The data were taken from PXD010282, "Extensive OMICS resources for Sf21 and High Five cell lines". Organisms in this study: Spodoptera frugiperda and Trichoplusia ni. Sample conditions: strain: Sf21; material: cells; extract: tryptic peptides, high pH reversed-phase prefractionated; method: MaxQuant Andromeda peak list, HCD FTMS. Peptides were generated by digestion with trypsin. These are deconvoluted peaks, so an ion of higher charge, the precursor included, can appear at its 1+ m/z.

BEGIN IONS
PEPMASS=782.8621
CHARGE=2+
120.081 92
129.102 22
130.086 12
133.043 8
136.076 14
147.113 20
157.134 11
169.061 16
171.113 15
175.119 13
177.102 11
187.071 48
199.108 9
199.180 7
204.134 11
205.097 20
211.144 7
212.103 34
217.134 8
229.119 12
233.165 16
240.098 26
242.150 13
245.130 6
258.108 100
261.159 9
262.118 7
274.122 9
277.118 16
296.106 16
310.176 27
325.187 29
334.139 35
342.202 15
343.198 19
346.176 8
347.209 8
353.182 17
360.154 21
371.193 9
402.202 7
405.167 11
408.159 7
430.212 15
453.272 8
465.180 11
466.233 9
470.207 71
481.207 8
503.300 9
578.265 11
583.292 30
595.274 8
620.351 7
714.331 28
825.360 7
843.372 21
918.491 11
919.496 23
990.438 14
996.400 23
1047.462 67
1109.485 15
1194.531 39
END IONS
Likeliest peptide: EGALFGFEMLC[+57.0215]YK (99%)
Mods: carbamidomethylation on C11; Molecular formula: C72H105N15O20S2; Calculated monoisotopic mass: 1563.7102 Da; Mass error: -0.3 ppm; Backbone bonds with an ion: 11 of 12; Neutral mass: 1563.710 Da; Residues whose order the peaks leave open: E1-G2
Fragment matches: 120.081 (imm(F)), 129.102 (y1-H2O), 130.086 (y1-NH3), 133.043 (imm(C(cam))), 136.076 (imm(Y)), 147.113 (y1), 169.061 (b2-H2O), 177.102 (FG-CO internal), 187.071 (b2), 205.097 (FG internal), 233.165 (LF-CO internal), 240.098 (b3-H2O), 242.150 (GAL internal), 245.130 (ML internal), 258.108 (b3), 261.159 (LF internal), 274.122 (LC[+57.0215] internal), 277.118 (FE internal), 310.176 (y2), 334.139 (GFE internal), 343.198 (a4), 353.182 (b4-H2O), 371.193 (b4), 408.159 (FEM internal), 465.180 (GFEM internal), 470.207 (y3), 481.207 (FGFE internal), 583.292 (y4), 714.331 (y5), 825.360 (y6-H2O), 843.372 (y6), 990.438 (y7), 1047.462 (y8), 1194.531 (y9)